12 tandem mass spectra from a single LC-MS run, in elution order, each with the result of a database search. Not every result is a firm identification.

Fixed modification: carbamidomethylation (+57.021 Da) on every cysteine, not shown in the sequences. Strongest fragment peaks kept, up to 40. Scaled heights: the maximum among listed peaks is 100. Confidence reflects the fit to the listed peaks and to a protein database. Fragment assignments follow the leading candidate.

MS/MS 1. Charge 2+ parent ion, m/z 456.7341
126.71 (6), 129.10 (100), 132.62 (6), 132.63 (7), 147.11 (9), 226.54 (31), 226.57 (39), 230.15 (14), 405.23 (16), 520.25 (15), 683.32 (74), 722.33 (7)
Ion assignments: {"y3": 405.23, "y4": 520.25, "y5": 683.32, "b2": 230.15}
What it could be:
1) TKYDVMR, probability 95%

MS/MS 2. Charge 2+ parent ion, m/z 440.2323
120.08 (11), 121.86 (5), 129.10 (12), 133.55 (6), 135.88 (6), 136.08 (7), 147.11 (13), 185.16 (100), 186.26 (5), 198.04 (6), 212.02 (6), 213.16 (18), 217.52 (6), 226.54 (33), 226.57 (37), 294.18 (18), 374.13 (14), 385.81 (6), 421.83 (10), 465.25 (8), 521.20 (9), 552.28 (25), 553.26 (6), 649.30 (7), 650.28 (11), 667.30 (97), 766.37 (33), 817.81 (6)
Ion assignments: {"y1": 147.11, "y2": 294.18, "y5": 552.28, "y6": 667.30, "y7": 766.37, "b2": 213.16, "y1-18": 129.10, "y6-18": 649.30, "y6-17": 650.28, "a2": 185.16, "internal DSGN": 374.13, "imm F": 120.08}
What it could be:
1) LVDSGNFK, probability 99%

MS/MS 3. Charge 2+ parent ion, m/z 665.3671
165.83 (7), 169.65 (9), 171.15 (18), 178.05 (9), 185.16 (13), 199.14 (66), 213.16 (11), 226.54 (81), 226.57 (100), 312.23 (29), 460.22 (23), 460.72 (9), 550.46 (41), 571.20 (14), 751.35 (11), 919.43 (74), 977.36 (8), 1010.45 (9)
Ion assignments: {"y7": 751.35, "y9^2+": 460.22, "b2": 199.14, "b3": 312.23, "a2": 171.15, "internal VI-28": 185.16, "internal VI": 213.16}
What it could be:
1) VVIVPAAETDSTK, probability 90%

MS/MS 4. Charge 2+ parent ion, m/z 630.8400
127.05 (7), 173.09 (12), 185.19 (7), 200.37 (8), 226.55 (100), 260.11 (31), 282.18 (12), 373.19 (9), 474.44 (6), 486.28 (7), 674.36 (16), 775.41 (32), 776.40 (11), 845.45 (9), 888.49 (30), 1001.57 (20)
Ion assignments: {"y8": 674.36, "y9": 775.41, "y10": 888.49, "y11": 1001.57, "b2": 260.11, "b3": 373.19, "b4": 486.28}
What it could be:
1) VCIITGAGSGIGR, probability 90%

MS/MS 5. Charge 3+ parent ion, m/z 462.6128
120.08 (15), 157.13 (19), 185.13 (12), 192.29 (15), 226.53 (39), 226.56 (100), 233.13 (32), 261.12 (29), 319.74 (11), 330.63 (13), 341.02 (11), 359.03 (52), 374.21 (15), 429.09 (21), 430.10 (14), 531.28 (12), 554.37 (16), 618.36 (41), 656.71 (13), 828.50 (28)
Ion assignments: {"y5": 618.36, "y7": 828.50, "b2": 185.13, "y5-64": 554.37, "a2": 157.13}
What it could be:
1) LAPYLPIPVM(+15.99)KK, probability 90%

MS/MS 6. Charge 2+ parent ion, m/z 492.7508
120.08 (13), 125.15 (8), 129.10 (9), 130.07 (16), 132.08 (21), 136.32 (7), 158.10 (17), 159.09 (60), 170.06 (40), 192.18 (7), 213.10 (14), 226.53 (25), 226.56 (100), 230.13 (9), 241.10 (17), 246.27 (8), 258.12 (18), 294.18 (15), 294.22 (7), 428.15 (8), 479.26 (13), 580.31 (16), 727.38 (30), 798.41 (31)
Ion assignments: {"y2": 294.18, "y4": 479.26, "y5": 580.31, "y6": 727.38, "y7": 798.41, "b2": 258.12, "y1-18": 129.10, "a2": 230.13, "imm F": 120.08, "imm W": 159.09}
What it could be:
1) WAFTGQFK, probability 99%

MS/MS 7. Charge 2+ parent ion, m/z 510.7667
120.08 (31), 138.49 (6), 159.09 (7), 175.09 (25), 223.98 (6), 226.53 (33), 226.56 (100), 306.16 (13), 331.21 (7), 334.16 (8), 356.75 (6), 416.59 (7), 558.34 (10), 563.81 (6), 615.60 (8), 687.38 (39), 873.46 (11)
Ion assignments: {"y3": 331.21, "y5": 558.34, "y6": 687.38, "y7": 873.46, "b2": 334.16, "a2": 306.16, "imm F": 120.08, "imm W": 159.09}
What it could be:
1) FWENIVGR, probability 99%

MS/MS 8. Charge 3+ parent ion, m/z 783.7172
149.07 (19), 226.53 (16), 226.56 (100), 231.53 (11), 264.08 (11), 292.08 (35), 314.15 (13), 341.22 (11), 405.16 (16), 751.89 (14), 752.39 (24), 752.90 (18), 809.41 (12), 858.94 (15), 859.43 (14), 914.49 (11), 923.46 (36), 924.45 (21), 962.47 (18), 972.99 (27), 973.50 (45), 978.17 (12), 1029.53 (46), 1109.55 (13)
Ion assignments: {"y8": 962.47, "y13^2+": 751.89, "y14^2+": 809.41, "y15^2+": 858.94, "y16^2+": 923.46, "y17^2+": 972.99, "y18^2+": 1029.53, "y19^2+": 1109.55, "b2": 292.08, "b3": 405.16, "a2": 264.08}
What it could be:
1) MCLVEVDGRDIVTSCTLQPR, probability 90%

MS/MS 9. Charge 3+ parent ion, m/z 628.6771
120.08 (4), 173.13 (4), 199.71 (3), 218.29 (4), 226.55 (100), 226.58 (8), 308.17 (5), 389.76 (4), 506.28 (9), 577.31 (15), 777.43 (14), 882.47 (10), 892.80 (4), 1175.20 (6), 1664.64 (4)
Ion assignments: {"y4": 506.28, "y5": 577.31, "y7": 777.43, "b9": 882.47, "internal GHI": 308.17, "imm F": 120.08}
What it could be:
1) GTIVGHIGFPQSIAMISR, probability 60%

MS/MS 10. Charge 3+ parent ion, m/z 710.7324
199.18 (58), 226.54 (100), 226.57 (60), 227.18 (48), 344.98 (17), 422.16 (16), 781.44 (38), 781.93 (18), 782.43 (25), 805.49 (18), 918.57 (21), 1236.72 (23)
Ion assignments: {"y8": 805.49, "y9": 918.57, "y12": 1236.72, "y15^2+": 781.44, "b2": 227.18, "a2": 199.18}
What it could be:
1) IIVNEPDINGFLTATVSAKK, probability 90%

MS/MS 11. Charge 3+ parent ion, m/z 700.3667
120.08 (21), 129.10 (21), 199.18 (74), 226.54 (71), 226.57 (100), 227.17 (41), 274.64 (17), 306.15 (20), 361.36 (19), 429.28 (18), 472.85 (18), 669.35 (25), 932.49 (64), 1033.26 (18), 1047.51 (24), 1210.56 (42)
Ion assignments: {"y4": 429.28, "y8": 932.49, "y9": 1047.51, "y10": 1210.56, "b2": 227.17, "y1-18": 129.10, "a2": 199.18, "imm F": 120.08}
What it could be:
1) IIIMAFSIYDPNEYKGPK, probability 90%

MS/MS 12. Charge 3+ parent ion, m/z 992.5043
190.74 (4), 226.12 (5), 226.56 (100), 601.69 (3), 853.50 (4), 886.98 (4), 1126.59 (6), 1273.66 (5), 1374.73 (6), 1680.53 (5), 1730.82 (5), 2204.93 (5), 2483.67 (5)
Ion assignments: {"y7": 853.50, "y10": 1126.59, "y11": 1273.66, "y12": 1374.73}
What it could be:
1) DLTNAGAGFITALPGAMTFDSAFSFAIIR, probability 60%

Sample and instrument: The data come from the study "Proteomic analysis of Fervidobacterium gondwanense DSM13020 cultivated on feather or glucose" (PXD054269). The sample was sourced from Fervidobacterium gondwanense DSM 13020. Proteins extracted by bead-beating, short SDS-PAGE migration, single band excised, cysteine alkylation, trypsin digestion; peptides analysed on Orbitrap Exploris 480 in data-dependent mode; spectral counting quantification. The sample: strain: DSM 13020; genome: CP126501. Protease: trypsin. Measurements were performed with Orbitrap Exploris 480 as the instrument.